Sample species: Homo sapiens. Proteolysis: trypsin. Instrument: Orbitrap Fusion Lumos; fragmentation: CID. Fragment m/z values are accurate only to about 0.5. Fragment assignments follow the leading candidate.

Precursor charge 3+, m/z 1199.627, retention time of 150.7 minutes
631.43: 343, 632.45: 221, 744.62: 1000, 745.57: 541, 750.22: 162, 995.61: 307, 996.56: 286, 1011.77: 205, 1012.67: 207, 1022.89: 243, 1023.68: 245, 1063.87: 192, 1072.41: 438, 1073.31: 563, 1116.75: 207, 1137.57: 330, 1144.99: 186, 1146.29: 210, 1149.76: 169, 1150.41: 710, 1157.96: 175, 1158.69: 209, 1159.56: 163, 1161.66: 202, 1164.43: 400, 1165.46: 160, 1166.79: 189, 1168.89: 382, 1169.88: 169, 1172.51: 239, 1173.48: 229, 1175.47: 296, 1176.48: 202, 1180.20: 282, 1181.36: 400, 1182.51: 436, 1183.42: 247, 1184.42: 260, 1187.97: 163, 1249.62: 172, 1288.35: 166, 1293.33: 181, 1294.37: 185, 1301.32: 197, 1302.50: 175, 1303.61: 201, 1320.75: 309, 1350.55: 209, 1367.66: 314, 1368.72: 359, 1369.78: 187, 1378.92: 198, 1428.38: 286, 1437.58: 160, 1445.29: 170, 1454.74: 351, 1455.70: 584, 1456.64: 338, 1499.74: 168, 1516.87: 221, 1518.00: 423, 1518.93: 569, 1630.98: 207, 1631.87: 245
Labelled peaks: 995.61 (y8) | 1367.66 (y12) | 1454.74 (y13) | 1378.92 (y26++) | 631.43 (b3) | 744.62 (b4) | 1011.77 (b7) | 1516.87 (b12) | 1022.89 (b17++) | 1072.41 (b18++) | 1518.00 (b27++) | 745.57 (b4 M+1)
Putative peptide: [TMTpro]-NLVLPGIGSFTIIDGNQVSGEDAGNNFFLQR, probability 90%
Mods: a TMTpro tag on the N-terminus | Elemental formula: C154[13C]7H251N41[15N]2O50 | Intensity explained: 25% | Backbone bonds with an ion: 10 of 30 | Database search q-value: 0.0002 | Protein: NEDD8-activating enzyme E1 regulatory subunit (NAE1, Q13564) | Location: 48-78 | Taxon: Homo sapiens | Order taken from the database: N1-V3, G6-I7, G8-I12, I13-Q17, G20-A23, G24-F27, F28-R31